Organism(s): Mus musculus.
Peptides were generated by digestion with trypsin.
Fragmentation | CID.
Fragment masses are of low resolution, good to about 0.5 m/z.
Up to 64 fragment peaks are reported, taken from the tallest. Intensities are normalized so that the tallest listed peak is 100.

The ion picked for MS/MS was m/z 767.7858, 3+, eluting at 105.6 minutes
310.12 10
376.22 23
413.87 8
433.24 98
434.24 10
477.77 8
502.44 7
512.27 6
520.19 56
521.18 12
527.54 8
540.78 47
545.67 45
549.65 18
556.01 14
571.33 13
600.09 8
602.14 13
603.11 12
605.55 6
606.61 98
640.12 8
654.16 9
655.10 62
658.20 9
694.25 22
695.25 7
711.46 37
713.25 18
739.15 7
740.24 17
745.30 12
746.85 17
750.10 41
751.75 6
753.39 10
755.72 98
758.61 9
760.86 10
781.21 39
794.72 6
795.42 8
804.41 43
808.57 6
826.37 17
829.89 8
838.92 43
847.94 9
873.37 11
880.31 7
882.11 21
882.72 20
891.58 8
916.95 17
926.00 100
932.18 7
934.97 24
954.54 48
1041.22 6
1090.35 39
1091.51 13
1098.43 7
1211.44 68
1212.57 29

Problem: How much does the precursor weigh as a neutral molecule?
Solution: The m/z less the proton mass (1.00728), all multiplied by 3, is 2300.336 Da.

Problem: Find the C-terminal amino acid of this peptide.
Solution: K, that is, lysine.

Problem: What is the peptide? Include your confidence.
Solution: [TMT6plex]-DLAALLQSGLPLVSSSSGK[TMT6plex], 99%

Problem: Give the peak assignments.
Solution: {"y_1": 376.22, "y_2": 433.24, "y_2+i": 434.24, "y_3": 520.19, "y_3+i": 521.18, "b_9-H2O^2": 540.78, "y_9^2": 545.67, "b_9^2": 549.65, "b_4": 600.09, "y_10^2": 602.14, "b_10^2": 606.61, "b_11^2": 655.10, "y_5": 694.25, "b_12^2": 711.46, "b_5": 713.25, "b_13-H2O^2": 751.75, "b_13^2": 760.86, "y_6": 781.21, "y_14^2": 794.72, "b_14^2": 804.41, "b_6": 826.37, "b_15-H2O^2": 838.92, "b_15^2": 847.94, "y_7": 880.31, "b_16^2": 891.58, "b_17-H2O^2": 926.00, "b_17^2": 934.97, "b_7": 954.54, "y_9": 1090.35, "y_9+i": 1091.51, "b_9": 1098.43, "b_10": 1211.44, "b_10+i": 1212.57}